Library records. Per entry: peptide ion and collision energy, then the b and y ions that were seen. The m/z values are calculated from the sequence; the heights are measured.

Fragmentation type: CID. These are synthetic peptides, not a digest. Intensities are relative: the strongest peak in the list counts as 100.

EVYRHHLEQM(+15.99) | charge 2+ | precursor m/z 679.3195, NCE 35
596.797 / 100 b9 2+
822.401 / 49 b6
935.485 / 47 b7
1064.527 / 30 b8
532.767 / 26 b8 2+
548.283 / 21 b4
536.238 / 19 y4
565.264 / 17 y8 2+
614.798 / 17 y9 2+
810.356 / 13 y6
294.112 / 11 y2
468.246 / 9 b7 2+
685.342 / 9 b5
673.297 / 6 y5
411.704 / 4 b6 2+
423.154 / 4 y3
966.457 / 2 y7

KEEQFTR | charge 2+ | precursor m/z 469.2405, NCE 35
809.379 / 100 y6
680.336 / 65 y5
551.294 / 23 y4
423.235 / 16 y3
387.187 / 9 b3
175.119 / 8 y1
763.362 / 8 b6
405.193 / 7 y6 2+
258.145 / 5 b2
662.314 / 5 b5
276.167 / 3 y2
340.672 / 3 y5 2+
382.185 / 2 b6 2+
515.246 / 2 b4

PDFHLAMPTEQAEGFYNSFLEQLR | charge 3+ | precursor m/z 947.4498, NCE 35
812.376 / 100 b7
1006.532 / 88 y8
1169.595 / 71 y9
1014.987 / 58 y17 2+
917.909 / 55 b16 2+
892.489 / 52 y7
1213.044 / 52 b21 2+
762.843 / 44 b14 2+
734.332 / 42 b13 2+
1373.685 / 41 y11
1148.523 / 38 b20 2+
658.388 / 35 y5
909.429 / 33 b8
1139.519 / 33 b10
974.930 / 32 b17 2+
1333.615 / 30 b23 2+
545.304 / 29 y4
805.457 / 27 y6
836.377 / 27 b15 2+
915.936 / 27 y15 2+
1316.663 / 24 y10
681.336 / 23 b6
1010.476 / 23 b9
669.811 / 21 b12 2+
1277.073 / 21 b22 2+
1080.507 / 20 y18 2+
1018.446 / 18 b18 2+
1502.727 / 17 y12
416.262 / 15 y3
787.386 / 15 y13 2+
851.415 / 15 y14 2+
966.460 / 14 y16 2+
634.292 / 12 b11 2+
1267.578 / 11 b11
1573.765 / 11 y13
610.298 / 9 b5
751.867 / 9 y12 2+
1172.568 / 9 y20 2+
1338.615 / 9 b12
288.203 / 8 y2
1091.981 / 8 b19 2+
1467.657 / 8 b13
446.748 / 6 y7 2+
687.346 / 6 y11 2+
497.214 / 5 b4
505.742 / 5 b9 2+
585.301 / 5 y9 2+
341.171 / 3 b6 2+
403.232 / 3 y6 2+
503.769 / 3 y8 2+
1524.679 / 3 b14
1671.747 / 3 b15
1701.823 / 3 y14
1834.811 / 3 b16